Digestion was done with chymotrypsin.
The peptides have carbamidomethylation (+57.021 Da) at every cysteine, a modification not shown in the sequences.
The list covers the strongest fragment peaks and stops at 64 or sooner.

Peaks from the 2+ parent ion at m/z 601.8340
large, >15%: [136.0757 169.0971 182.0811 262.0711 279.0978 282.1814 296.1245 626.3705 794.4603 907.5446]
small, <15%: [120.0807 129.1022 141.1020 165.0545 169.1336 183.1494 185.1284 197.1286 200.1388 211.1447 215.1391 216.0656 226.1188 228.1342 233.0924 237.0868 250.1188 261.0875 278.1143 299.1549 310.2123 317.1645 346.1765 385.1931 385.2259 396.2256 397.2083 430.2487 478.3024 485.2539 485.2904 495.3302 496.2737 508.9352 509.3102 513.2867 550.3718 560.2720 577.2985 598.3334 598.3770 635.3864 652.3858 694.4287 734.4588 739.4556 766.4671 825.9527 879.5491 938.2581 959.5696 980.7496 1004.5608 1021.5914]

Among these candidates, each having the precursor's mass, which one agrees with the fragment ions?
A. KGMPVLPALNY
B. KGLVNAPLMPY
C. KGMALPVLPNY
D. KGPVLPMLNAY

A, that is, KGMPVLPALNY.

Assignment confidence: almost certain, 99%
Peak assignments: y1 182.0811, y2 296.1245, y5 577.2985, b3 317.1645, b5 513.2867, b6 626.3705, b8 794.4603, b9 907.5446, b10 1021.5914, y2-H2O 278.1143, y2-NH3 279.0978, y5-NH3 560.2720, b2-NH3 169.0971, b3-H2O 299.1549, b10-NH3 1004.5608, a5 485.2904, a6 598.3770, a8 766.4671, a9 879.5491, int. PV-CO 169.1336, int. LP-CO 183.1494, int. AL 185.1284, int. PV 197.1286, int. LN-CO 200.1388, int. LP 211.1447, int. LN 228.1342, int. LPA 282.1814, int. PVL 310.2123, int. GMPV 385.1931, int. PALN 396.2256, int. PVLPA 478.3024, Imm-Y 136.0757